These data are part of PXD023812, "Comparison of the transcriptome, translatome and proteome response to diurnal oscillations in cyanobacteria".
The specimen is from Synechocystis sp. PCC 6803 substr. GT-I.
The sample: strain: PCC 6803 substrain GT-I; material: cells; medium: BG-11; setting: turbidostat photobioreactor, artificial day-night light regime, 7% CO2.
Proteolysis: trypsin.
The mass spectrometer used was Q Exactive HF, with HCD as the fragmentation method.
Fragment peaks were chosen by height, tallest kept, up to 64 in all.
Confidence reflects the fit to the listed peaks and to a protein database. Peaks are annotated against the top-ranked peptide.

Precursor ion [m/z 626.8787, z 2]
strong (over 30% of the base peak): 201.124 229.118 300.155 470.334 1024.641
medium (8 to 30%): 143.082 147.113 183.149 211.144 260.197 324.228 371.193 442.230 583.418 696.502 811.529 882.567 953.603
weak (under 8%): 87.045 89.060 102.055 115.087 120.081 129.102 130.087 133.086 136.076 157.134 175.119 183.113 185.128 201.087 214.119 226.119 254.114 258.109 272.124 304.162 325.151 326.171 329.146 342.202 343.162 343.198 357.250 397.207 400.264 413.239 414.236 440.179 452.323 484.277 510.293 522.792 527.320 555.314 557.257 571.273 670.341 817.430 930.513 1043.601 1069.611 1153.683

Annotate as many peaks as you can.
y1 +K (147.113) | y2 +L (260.197) | y4 +PI (470.334) | y5 +I (583.418) | y6 +L (696.502) | y7 +D (811.529) | y8 +A (882.567) | y9 +A (953.603) | y10 +A (1024.641) | y11 +E (1153.683) | b2 +VE (229.118) | b3 +A (300.155) | b4 +A (371.193) | b5 +A (442.230) | b6 +D (557.257) | b7 +L (670.341) | y1-H2O (129.102) | y1-NH3 (130.087) | y4-H2O (452.323) | a2 (201.124) | a4 (343.198) | a5 (414.236) | AA-CO internal (115.087) | AA internal (143.082) | IP-CO internal (183.149) | EA internal (201.087) | IP internal (211.144) | AAA internal (214.119) | EAA-H2O internal (254.114) | AAD internal (258.109) | EAA internal (272.124) | LIP internal (324.228) | AAAD internal (329.146) | DLI internal (342.202) | EAAA internal (343.162) | ADLI internal (413.239) | imm E (102.055)

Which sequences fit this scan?
VEAAADLIPILK - 0.99